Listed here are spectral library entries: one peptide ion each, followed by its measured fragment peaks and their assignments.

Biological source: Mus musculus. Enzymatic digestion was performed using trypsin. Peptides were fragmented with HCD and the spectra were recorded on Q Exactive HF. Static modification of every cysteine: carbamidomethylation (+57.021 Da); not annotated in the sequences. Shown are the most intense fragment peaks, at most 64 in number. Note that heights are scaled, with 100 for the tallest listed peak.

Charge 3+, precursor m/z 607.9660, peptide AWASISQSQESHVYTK
147.11 ... 21 = y1
149.05 ... 20
159.09 ... 16 = immonium W
167.06 ... 18
170.06 ... 9
173.13 ... 26 = SI-CO internal
175.12 ... 8
178.05 ... 11
183.11 ... 7 = SI-H2O internal
186.12 ... 15
187.09 ... 96
198.09 ... 8 = SQ-H2O internal
201.12 ... 20 = SI internal
209.65 ... 20
209.67 ... 71
212.10 ... 19
213.10 ... 10
214.12 ... 8
216.10 ... 20 = SQ internal
221.08 ... 39
225.04 ... 55
226.04 ... 8
226.12 ... 8
230.13 ... 88 = a2
237.13 ... 8 = HV internal
239.10 ... 51
244.09 ... 8
248.16 ... 26 = y2
254.15 ... 13
258.12 ... 100 = b2
295.10 ... 22
299.06 ... 29
305.05 ... 12
329.16 ... 11 = b3
359.19 ... 9 = ASIS internal
369.12 ... 8
388.23 ... 18
411.22 ... 37 = y3
501.32 ... 19
510.29 ... 11 = y4
539.76 ... 8 = y9 2+
567.25 ... 43
572.35 ... 8
595.28 ... 13 = y10-NH3 2+
647.30 ... 33 = y11 2+
647.36 ... 9 = y5
659.38 ... 11
668.30 ... 9
703.85 ... 19 = y12 2+
734.38 ... 21 = y6
747.36 ... 20 = y13 2+
773.88 ... 8 = y14-H2O 2+
782.88 ... 24 = y14 2+
797.34 ... 12
819.41 ... 8
863.42 ... 15 = y7
883.39 ... 10
974.46 ... 9 = y8-NH3
991.49 ... 15 = y8
1055.48 ... 9
1078.52 ... 54 = y9
1154.54 ... 9
1206.57 ... 9 = y10
1293.61 ... 35 = y11
Reliability: secure

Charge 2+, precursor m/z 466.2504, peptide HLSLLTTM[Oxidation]
144.08 ... 3
147.08 ... 5
147.11 ... 6
149.03 ... 8
155.08 ... 3
157.10 ... 3
166.05 ... 100 = y1
166.06 ... 6
166.09 ... 23
173.13 ... 8 = LS-CO internal
175.12 ... 13
178.05 ... 72
184.10 ... 13
185.09 ... 22
185.17 ... 3
197.13 ... 3 = LT-H2O internal
201.12 ... 9 = LS internal
203.10 ... 10 = y2-CH4SO
208.81 ... 5
208.82 ... 19
208.83 ... 64
215.14 ... 4 = LT internal
223.16 ... 27 = a2
239.11 ... 5
249.09 ... 11 = y2-H2O
251.15 ... 46 = b2
267.10 ... 35 = y2
268.13 ... 7
272.17 ... 3
290.06 ... 7
290.16 ... 6
296.20 ... 3
305.06 ... 12
306.11 ... 6
320.17 ... 6 = b3-H2O
324.20 ... 9 = b6-H2O 2+
332.13 ... 14
338.18 ... 9 = b3
351.72 ... 4
352.20 ... 3
360.72 ... 9
365.72 ... 4
368.15 ... 4 = y3
416.24 ... 8
423.27 ... 4 = a4
425.25 ... 7
433.26 ... 14 = b4-H2O
448.19 ... 3
448.24 ... 4
448.74 ... 5
451.27 ... 27 = b4
457.68 ... 4
534.30 ... 5
536.36 ... 9 = a5
546.34 ... 4 = b5-H2O
564.35 ... 20 = b5
566.30 ... 4
629.38 ... 5
647.39 ... 16 = b6-H2O
653.36 ... 3
665.40 ... 4 = b6
730.43 ... 7
766.36 ... 4
836.44 ... 6
Reliability: secure

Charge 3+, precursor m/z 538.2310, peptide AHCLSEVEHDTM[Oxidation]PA
141.07 ... 4
147.11 ... 7
149.05 ... 4
155.09 ... 9
155.12 ... 7
160.04 ... 3
166.06 ... 9
175.12 ... 4
176.10 ... 23
178.05 ... 18
181.11 ... 10 = a2
187.11 ... 100 = y2
192.08 ... 17
203.12 ... 12
209.10 ... 60 = b2
210.03 ... 7
238.10 ... 4
242.11 ... 8
249.10 ... 8
253.09 ... 4
259.14 ... 4
262.14 ... 9
266.13 ... 8
269.12 ... 3
281.05 ... 4
287.14 ... 19
297.16 ... 3
299.06 ... 12
300.67 ... 5
301.06 ... 12
305.06 ... 11
369.13 ... 21 = b3
375.22 ... 7
386.20 ... 5
396.22 ... 4
417.03 ... 7
482.22 ... 6 = b4
501.18 ... 4 = HDTM[Oxidation] internal
520.27 ... 6
561.33 ... 9
589.75 ... 14 = b10 2+
600.34 ... 21
618.26 ... 9
631.27 ... 20 = b11-H2O 2+
640.27 ... 20 = b11 2+
672.36 ... 6
689.38 ... 11
698.29 ... 6 = b6
704.79 ... 4 = b12-H2O 2+
713.79 ... 5 = b12 2+
716.02 ... 4
745.36 ... 8
788.45 ... 31
797.36 ... 5 = b7
809.45 ... 18
899.49 ... 4
917.51 ... 4
926.41 ... 5 = b8
937.51 ... 10
970.40 ... 4
1053.43 ... 6
1071.44 ... 5
1200.46 ... 4
1218.48 ... 4
Reliability: secure

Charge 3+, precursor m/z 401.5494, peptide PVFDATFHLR
154.12 ... 6
159.08 ... 7
169.09 ... 11
169.13 ... 100 = a2
171.15 ... 15
175.12 ... 42 = y1
181.08 ... 6
183.10 ... 8
184.07 ... 7
197.08 ... 9
197.13 ... 22 = b2
202.11 ... 25
213.13 ... 15 = y3 2+
217.10 ... 20
219.15 ... 23
221.08 ... 11
223.06 ... 7
225.04 ... 10
235.11 ... 22 = FD-CO internal
239.10 ... 13
255.12 ... 9
255.14 ... 11
257.07 ... 50
263.10 ... 39 = FD internal
269.14 ... 7
271.18 ... 7 = y2-NH3
283.03 ... 6
285.13 ... 7 = FH internal
286.67 ... 6 = y4 2+
288.03 ... 12
288.20 ... 29 = y2
295.10 ... 20
305.05 ... 17
305.07 ... 9
326.97 ... 6
327.14 ... 7
334.14 ... 7 = FDA internal
337.22 ... 8
343.00 ... 26
344.98 ... 33
345.01 ... 21
347.20 ... 9
359.03 ... 14
365.21 ... 18
383.22 ... 17
384.27 ... 6
393.21 ... 7
408.24 ... 10 = y3-NH3
417.18 ... 6
419.00 ... 39
425.26 ... 42 = y3
430.22 ... 7 = y7 2+
459.23 ... 11 = b4
503.76 ... 12 = y8 2+
572.33 ... 55 = y4
627.32 ... 7
673.38 ... 48 = y5
714.46 ... 11
714.53 ... 7
726.41 ... 7 = y6-H2O
744.42 ... 58 = y6
841.43 ... 8 = y7-H2O
859.44 ... 63 = y7
1006.51 ... 10 = y8
Reliability: secure

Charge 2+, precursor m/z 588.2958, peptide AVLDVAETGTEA
141.07 ... 9
141.10 ... 24
143.12 ... 94 = a2
155.08 ... 9
158.09 ... 10
169.10 ... 14
171.11 ... 79 = b2
175.12 ... 36
183.11 ... 11
200.14 ... 9
201.09 ... 100 = y2-H2O
201.12 ... 12
213.09 ... 13
219.10 ... 14 = y2
226.12 ... 43
229.12 ... 24
231.10 ... 18
242.11 ... 21 = TGT-H2O internal
246.16 ... 9
260.12 ... 7 = TGT internal
270.11 ... 12
284.20 ... 14 = b3
286.14 ... 17 = DVA internal
297.16 ... 19
300.15 ... 8 = VAE internal
302.14 ... 15 = y3-H2O
317.19 ... 39
325.19 ... 18
328.19 ... 22 = VLD internal
353.15 ... 10
359.16 ... 15 = y4-H2O
368.23 ... 13
371.16 ... 19
371.20 ... 9
385.21 ... 9
389.17 ... 7 = ETGT internal
396.22 ... 18
399.22 ... 48 = b4
415.18 ... 11 = DVAE internal
424.18 ... 9
428.23 ... 22
438.69 ... 7
442.19 ... 18
446.24 ... 58
460.20 ... 20 = y5-H2O
470.26 ... 11
470.30 ... 8 = a5
478.22 ... 13 = y5
493.25 ... 12
493.58 ... 10
498.29 ... 15 = b5
528.27 ... 11
545.30 ... 44
553.23 ... 7
569.33 ... 8 = b6
571.24 ... 13
658.39 ... 22
698.37 ... 8 = b7
833.45 ... 7
856.49 ... 34
957.54 ... 11
1044.57 ... 34
1143.64 ... 12
1144.64 ... 16
Reliability: secure